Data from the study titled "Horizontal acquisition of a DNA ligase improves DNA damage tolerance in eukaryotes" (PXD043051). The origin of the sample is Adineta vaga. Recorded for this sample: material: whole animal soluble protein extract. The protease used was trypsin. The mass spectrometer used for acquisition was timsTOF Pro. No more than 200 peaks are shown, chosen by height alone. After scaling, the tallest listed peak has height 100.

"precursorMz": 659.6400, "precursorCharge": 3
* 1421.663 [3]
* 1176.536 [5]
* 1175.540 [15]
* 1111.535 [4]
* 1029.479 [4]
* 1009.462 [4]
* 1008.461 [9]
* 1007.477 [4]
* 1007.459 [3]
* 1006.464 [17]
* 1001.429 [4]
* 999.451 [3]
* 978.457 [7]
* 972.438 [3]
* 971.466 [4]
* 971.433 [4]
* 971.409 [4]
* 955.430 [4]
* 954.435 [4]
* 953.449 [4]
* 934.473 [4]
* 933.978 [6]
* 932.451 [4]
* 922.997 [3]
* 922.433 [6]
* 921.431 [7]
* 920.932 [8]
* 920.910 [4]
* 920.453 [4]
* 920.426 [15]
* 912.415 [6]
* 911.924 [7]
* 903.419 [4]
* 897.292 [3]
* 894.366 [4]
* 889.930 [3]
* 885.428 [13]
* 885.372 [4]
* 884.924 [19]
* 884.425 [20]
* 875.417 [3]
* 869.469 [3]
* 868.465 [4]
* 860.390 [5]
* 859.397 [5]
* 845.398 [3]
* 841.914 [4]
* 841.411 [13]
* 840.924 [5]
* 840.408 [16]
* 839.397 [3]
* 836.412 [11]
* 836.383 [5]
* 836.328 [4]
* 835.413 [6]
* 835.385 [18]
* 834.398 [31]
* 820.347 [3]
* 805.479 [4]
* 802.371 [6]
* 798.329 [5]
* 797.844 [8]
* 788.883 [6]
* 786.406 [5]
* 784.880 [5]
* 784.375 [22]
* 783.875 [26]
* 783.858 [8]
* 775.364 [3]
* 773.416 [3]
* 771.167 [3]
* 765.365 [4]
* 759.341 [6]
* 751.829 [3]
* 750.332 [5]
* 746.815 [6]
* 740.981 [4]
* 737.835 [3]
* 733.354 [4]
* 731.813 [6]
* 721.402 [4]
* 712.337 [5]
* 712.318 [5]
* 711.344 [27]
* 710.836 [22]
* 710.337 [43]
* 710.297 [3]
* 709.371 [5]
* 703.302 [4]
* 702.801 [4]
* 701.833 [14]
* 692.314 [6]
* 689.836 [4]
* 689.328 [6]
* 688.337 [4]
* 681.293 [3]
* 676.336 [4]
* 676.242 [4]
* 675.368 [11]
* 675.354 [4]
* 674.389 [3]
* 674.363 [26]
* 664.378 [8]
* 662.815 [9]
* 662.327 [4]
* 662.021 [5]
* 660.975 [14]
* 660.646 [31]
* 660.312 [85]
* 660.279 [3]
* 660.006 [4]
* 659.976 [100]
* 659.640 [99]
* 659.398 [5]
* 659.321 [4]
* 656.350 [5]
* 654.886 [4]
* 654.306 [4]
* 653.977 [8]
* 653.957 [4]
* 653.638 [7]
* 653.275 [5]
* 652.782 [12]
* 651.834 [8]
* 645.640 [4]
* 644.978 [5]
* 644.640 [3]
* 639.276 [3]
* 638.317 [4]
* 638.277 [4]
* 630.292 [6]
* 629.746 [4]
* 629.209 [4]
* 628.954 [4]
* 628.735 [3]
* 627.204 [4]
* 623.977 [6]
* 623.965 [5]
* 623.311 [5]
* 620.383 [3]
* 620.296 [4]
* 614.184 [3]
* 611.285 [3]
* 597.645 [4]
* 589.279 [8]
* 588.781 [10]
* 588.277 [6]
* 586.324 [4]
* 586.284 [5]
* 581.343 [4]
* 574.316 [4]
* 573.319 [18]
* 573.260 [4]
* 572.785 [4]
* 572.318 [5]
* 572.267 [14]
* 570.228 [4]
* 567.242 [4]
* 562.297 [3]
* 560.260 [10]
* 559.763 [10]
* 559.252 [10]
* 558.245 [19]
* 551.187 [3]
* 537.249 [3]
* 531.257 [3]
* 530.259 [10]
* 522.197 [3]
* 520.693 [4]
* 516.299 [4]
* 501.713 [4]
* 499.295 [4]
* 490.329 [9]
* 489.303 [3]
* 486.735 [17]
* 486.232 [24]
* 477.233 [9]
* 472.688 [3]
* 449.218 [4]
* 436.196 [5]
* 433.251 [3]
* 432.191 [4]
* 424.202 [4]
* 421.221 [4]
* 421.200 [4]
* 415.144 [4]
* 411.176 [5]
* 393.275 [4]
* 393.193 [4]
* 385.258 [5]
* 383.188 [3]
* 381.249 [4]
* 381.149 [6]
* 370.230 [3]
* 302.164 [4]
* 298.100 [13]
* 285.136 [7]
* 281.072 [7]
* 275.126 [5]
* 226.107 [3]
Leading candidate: HC(+57.02)LFPFGFHC(+57.02)TGMPIR
Est. probability: 0.99
PTMs: carbamidomethylation on C2 and carbamidomethylation on C10 | Calculated monoisotopic mass: 1975.9008 Da | Mass error: -1.3 ppm | Share of listed intensity explained: 55% | Measured neutral mass: 1975.898 Da
Annotation: precursor(3+) M+1 659.976 | precursor(3+) 659.640 | precursor(3+) M+2 660.312 | y(12)(2+) 710.337 | precursor(3+) M+3 660.646 | y(7) 834.398 | y(12)(2+) M+2 711.344 | y(6) 674.363 | y(13)(2+) 783.875 | y(8)(2+) 486.232 | y(13)(2+) M+1 784.375 | y(12)(2+) M+1 710.836 | b(4) 558.245 | y(5) 573.319 | y(8)(2+) M+1 486.735 | b(8) 1006.464 | y(14)(2+) 840.408 | y(10) 1175.540 | y(15)(2+) 920.426 | b(9)(2+) 572.267 | y(12)-NH3(2+) 701.833 | b(2) 298.100 | y(6) M+1 675.368 | b(4) M+1 559.252 | a(4) 530.259 | y(9)(2+) 559.763 | y(9)(2+) M+1 560.260 | y(8)-H2O(2+) 477.233 | precursor-H2O(3+) M+1 653.977 | y(15)(2+) M+1 920.932 | internal-FH 285.136 | precursor-H2O(3+) 653.638 | y(15)(2+) M+2 921.431 | y(15)-NH3(2+) 911.924 | y(10)(2+) 588.277 | b(6) 802.371 | y(3) 385.258 | b(7) 859.397 | y(13)(2+) M+2 784.880 | b(3) 411.176 | y(6)-H2O 656.350 | y(10) M+1 1176.536 | y(8)-NH3 954.435 | y(4) 516.299 | b(11)(2+) M+1 703.302 | precursor-H2O(3+) M+2 654.306 | b(11)(2+) 702.801 | y(8)-H2O 953.449 | b(7)-H2O(2+) 421.200 | precursor-NH3(3+) 653.957 | y(8)-NH3 M+1 955.430 | internal-FPFG 449.218 | y(8) 971.466 | a(3) 383.188 | y(13)-NH3(2+) 775.364 | b(8) M+1 1007.459